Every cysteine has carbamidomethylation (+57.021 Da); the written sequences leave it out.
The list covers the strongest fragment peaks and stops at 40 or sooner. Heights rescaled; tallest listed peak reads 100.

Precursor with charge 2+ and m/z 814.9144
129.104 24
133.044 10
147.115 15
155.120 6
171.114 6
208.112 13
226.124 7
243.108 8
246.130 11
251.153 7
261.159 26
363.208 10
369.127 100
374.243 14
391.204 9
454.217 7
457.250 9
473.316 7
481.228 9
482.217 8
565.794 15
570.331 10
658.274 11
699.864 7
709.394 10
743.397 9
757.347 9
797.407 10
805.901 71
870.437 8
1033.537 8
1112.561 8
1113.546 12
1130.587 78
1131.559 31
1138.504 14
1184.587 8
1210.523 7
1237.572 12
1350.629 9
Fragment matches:
  129.104 y1-H2O
  133.044 Imm-C(cam)
  147.115 y1
  208.112 b2-H2O
  226.124 b2
  261.159 y2
  369.127 b3-NH3
  374.243 y3
  473.316 y4
  481.228 b4-H2O
  482.217 b4-NH3
  565.794 y10++
  570.331 y5-H2O
  658.274 internal PSTQED
  805.901 parent-H2O++
  1033.537 y9
  1112.561 y10-H2O
  1113.546 y10-NH3
  1130.587 y10
  1138.504 b10-H2O
  1237.572 b11-H2O
Suggested sequence: QPCLPSTQEDVINK
Reliability: 90%
Modifications: only the fixed ones
Intensity explained: 72%
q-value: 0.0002
Protein's organism: Homo sapiens
Precursor neutral mass: 1627.814 Da

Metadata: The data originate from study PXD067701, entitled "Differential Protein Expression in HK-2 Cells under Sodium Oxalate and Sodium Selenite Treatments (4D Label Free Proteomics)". The biological source of the sample is Homo sapiens. The sample: strain: HK-2; material: cells; treatment: sodium oxalate. The proteins underwent trypsin digestion. Mass spectrometer Q Exactive, fragmentation HCD.